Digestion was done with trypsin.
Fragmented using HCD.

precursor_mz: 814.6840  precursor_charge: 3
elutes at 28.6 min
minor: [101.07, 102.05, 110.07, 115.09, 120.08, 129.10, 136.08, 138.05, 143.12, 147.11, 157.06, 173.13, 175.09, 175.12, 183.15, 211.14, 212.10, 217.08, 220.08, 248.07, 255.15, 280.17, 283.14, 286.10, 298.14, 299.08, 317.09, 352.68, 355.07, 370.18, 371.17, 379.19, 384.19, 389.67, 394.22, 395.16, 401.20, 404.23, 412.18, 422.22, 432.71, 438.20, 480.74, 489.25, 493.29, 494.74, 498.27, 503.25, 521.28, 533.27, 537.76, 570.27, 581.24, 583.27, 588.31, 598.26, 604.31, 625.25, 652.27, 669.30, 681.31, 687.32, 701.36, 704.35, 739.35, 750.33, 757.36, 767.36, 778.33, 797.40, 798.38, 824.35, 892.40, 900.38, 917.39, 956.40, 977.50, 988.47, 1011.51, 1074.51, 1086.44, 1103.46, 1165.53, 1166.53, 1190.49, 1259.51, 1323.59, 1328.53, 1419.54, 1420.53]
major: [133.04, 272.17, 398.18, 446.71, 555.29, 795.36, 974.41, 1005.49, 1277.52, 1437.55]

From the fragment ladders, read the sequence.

The precursor is at m/z 814.6840, its charge is 3+, and its neutral mass is 2441.030 Da.

Series: y; read from: C-terminus; start: water plus a proton (19.018):
y1 175.12: +156.10 = R
y2 272.17: +97.05 = P
y4 498.27: +226.10 = perhaps E + P (order unknown)
y5 555.29: +57.02 = G
y 757.36: +202.07 = perhaps A + M, or D + S (order unknown)
y 917.39: +160.03 = C(+57.02)
y 974.41: +57.02 = G
y 1103.46: +129.05 = E
y 1190.49: +87.03 = S
y 1277.52: +87.03 = S
y 1437.55: +160.03 = C(+57.02)
Between the last y ion and the whole peptide (MH+): 1004.49 = a gap of unknown composition

The b ions, taken from the N-terminus, build up from a proton (1.007):
b 422.22: +421.21 = a gap of unknown composition
b 521.28: +99.06 = V
b 681.31: +160.03 = C(+57.02)
b 795.36: +114.05 = N
b 892.40: +97.04 = P
b 1005.49: +113.09 = L/I
b 1165.53: +160.04 = C(+57.02)

So far the sequence reads <gap 421.21>VC[Carbamidomethyl]NPLC[Carbamidomethyl]SSEGC[Carbamidomethyl]<gap 202.07>G<gap 226.10>PR, with masses in place of the unread parts. Leu and Ile weigh the same, so both are written L.

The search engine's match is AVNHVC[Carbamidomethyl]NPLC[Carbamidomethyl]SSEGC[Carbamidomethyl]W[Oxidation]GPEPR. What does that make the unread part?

Gap 421.21 -> AVNH (421.207)
Gap 202.07 -> W[Oxidation] (202.074)
Gap 226.10 -> PE (226.095)
The peptide's calculated mass is 2441.031 Da.

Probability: 90%
Peak identities: {"795.36": "b7", "272.17": "y2", "974.41": "y8", "555.29": "y5", "1437.55": "y12", "1277.52": "y11", "133.04": "imm. C(cam)", "1005.49": "b9", "446.71": "b8++", "398.18": "b7++", "757.36": "y6", "1103.46": "y9", "1190.49": "y10", "498.27": "y4", "521.28": "b5", "681.31": "b6", "175.12": "y1", "183.15": "int. PL-CO", "917.39": "y7", "422.22": "b4", "110.07": "imm. H", "778.33": "b7-NH3", "767.36": "a7", "503.25": "b9++", "389.67": "b7-NH3++", "212.10": "int. NP", "143.12": "a2", "211.14": "int. PL", "977.50": "a9", "371.17": "int. PLC[Carbamidomethyl]", "438.20": "b8-NH3++", "1166.53": "b10 13C", "255.15": "y2-NH3", "102.05": "imm. E", "1165.53": "b10", "1420.53": "y12-NH3", "892.40": "b8", "583.27": "b10++", "217.08": "int. SE", "370.18": "y6-H2O++", "379.19": "y6++", "248.07": "int. C[Carbamidomethyl]S", "988.47": "b9-NH3", "493.29": "a5", "739.35": "y6-H2O", "384.19": "y3-NH3", "824.35": "y14++", "1419.54": "y12-H2O", "956.40": "y8-H2O", "1259.51": "y11-H2O", "220.08": "int. C[Carbamidomethyl]S-CO", "394.22": "a4", "494.74": "b9-NH3++"}